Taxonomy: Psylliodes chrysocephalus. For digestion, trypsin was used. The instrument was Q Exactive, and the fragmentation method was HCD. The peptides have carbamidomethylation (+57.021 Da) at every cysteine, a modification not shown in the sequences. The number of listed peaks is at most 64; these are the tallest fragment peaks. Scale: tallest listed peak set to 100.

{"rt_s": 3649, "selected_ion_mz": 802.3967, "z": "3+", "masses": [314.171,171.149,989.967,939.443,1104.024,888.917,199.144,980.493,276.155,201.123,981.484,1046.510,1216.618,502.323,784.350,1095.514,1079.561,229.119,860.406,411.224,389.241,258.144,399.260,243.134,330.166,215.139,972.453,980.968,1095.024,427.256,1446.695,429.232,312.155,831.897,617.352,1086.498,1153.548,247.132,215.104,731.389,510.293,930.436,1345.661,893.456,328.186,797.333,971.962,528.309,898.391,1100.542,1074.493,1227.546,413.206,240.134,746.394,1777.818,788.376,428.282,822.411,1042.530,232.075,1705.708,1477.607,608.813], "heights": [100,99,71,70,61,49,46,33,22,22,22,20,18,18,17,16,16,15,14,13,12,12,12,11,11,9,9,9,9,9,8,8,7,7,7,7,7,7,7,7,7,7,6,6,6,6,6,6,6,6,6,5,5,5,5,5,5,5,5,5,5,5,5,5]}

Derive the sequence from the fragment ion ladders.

The precursor, m/z 802.3967 with charge state 3+, has neutral mass 2404.168 Da.

y ions read from the C-terminal end; the starting point is water plus a proton (19.018):
y2 276.155: +257.137 = a mass that would fit E + K, or R + T
y3 389.241: +113.086 = L/I
y4 502.323: +113.082 = L/I
y5 617.352: +115.029 = D
y6 746.394: +129.042 = E
y7 893.456: +147.062 = F
y8 980.493: +87.037 = S
y9 1079.561: +99.068 = V
y10 1216.618: +137.057 = H
y11 1345.661: +129.043 = E
y12 1446.695: +101.034 = T
Intact peptide (MH+) less the final y ion: 958.48 = an open gap

b ladder as read from the N-terminus, with a proton (1.007) as the base:
b2 199.144: +198.137 = tentatively V + V
b3 314.171: +115.027 = D
b4 427.256: +113.085 = L/I
b5 528.309: +101.053 = T

Given the precursor mass, the b ion at 528.309 and the y ion at 1446.695 break bonds that are 431.18 apart: an open gap

These singly charged ions give only part of the sequence: [198.137]DLT[431.18]TEHVSFEDLL[257.137]. L stands for leucine or isoleucine, which have the same mass.

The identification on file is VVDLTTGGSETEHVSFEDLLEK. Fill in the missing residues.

VV weighs 198.137, for the gap of 198.137.
TGGSE weighs 431.165, for the gap of 431.18.
EK weighs 257.138, for the gap of 257.137.
Calculated mass 2404.165 Da; observed 2404.168 Da.

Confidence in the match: 0.99
Matched peaks: 276.16 (y(2)) | 389.24 (y(3)) | 502.32 (y(4)) | 617.35 (y(5)) | 746.39 (y(6)) | 893.46 (y(7)) | 980.49 (y(8)) | 1079.56 (y(9)) | 1216.62 (y(10)) | 608.81 (y(10)²⁺) | 1345.66 (y(11)) | 1446.70 (y(12)) | 788.38 (y(13)²⁺) | 831.90 (y(14)²⁺) | 860.41 (y(15)²⁺) | 888.92 (y(16)²⁺) | 939.44 (y(17)²⁺) | 989.97 (y(18)²⁺) | 1046.51 (y(19)²⁺) | 1104.02 (y(20)²⁺) | 1153.55 (y(21)²⁺) | 199.14 (b(2)) | 314.17 (b(3)) | 427.26 (b(4)) | 528.31 (b(5)) | 258.14 (y(2)-H2O) | 930.44 (y(17)-H2O²⁺) | 980.97 (y(18)-H2O²⁺) | 1095.02 (y(20)-H2O²⁺) | 1095.51 (y(20)-NH3²⁺) | 510.29 (b(5)-H2O) | 171.15 (a(2)) | 399.26 (a(4)) | 201.12 (internal DL-CO) | 215.10 (internal VD) | 215.14 (internal LT) | 229.12 (internal DL) | 243.13 (internal LE) | 312.16 (internal DLT-H2O) | 328.19 (internal VDL) | 330.17 (internal DLT) | 429.23 (internal VDLT)